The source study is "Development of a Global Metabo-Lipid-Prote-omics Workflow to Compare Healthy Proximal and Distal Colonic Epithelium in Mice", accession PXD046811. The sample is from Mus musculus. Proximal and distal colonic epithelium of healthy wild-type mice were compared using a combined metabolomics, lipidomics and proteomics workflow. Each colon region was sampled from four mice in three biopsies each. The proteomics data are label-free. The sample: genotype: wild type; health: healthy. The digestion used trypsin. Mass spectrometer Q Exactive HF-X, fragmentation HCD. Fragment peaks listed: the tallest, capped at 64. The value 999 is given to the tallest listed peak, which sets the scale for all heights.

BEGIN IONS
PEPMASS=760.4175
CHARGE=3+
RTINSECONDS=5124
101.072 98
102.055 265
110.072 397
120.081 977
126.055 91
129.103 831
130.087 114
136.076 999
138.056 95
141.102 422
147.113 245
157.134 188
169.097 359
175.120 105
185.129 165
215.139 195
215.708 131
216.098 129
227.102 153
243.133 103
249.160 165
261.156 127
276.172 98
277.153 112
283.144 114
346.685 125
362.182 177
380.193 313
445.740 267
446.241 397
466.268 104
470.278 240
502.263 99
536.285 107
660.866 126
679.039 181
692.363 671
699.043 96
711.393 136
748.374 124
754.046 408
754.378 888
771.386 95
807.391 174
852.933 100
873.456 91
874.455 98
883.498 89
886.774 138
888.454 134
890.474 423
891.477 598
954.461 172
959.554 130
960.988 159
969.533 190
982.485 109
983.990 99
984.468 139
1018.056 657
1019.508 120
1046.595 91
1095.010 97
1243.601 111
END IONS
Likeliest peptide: ALEEAGFKLPC(cam)QLHQVIVAR, probability 60%
Observed mass: 2278.231 Da
Peak annotations: Imm-F = 120.081 | Imm-H = 110.072 | Imm-E = 102.055 | a2 = 157.134 | b2 = 185.129 | y11^2+ = 660.866 | y1 = 175.120 | b15-18^2+ = 852.933 | Imm-Q = 101.072 | y18^3+ = 699.043 | y9-17 = 1046.595 | y15^2+ = 883.498
Apparently also in the isolation window: EIHPPFKPATGRPEDTFYFDPEFTAK/4 at m/z 760.13, with y1 = 147.113 | b2 = 243.133 | b3 = 380.193 | y4 = 466.268 | y6 = 692.363 | y7 = 807.391 | y8 = 954.461